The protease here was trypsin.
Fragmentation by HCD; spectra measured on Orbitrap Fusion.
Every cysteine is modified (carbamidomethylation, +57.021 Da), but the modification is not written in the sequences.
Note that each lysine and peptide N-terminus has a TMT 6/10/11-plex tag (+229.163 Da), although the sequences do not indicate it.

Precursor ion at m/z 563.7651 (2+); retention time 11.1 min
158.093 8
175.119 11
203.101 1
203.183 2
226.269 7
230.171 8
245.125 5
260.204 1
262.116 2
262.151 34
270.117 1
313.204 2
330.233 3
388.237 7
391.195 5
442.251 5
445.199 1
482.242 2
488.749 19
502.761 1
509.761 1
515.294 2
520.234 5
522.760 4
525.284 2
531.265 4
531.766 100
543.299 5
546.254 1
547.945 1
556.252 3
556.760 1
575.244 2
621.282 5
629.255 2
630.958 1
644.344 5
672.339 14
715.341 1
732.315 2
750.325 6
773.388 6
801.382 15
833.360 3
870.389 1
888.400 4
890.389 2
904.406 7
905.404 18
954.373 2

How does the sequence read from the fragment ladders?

A precursor at m/z 563.7651 with charge 2+ means a neutral mass of 1125.516 Da.

The y ions, taken from the C-terminus, build up from water plus a proton (19.018):
y1 175.119: +156.101 = R
y2 262.151: +87.032 = S
y3 391.195: +129.044 = E
y4 520.234: +129.039 = E
y5 621.282: +101.048 = T
y6 750.325: +129.043 = E
Subtracting the last y ion from MH+: 376.20 = M(+15.99) with the terminal +229.16

The assignment is M(ox)ETEESR, and calculation gives its mass as 1125.517 Da.

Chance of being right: 0.99
Annotation: 175.119 (y1) | 262.151 (y2) | 391.195 (y3) | 520.234 (y4) | 621.282 (y5) | 750.325 (y6) | 158.093 (y1-NH3) | 245.125 (y2-NH3) | 732.315 (y6-H2O) | 442.251 (b2-CH4SO) | 543.299 (b3-CH4SO) | 672.339 (b4-CH4SO) | 801.382 (b5-CH4SO) | 531.766 (precursor-CH4SO²⁺) | 230.171 (tag ion)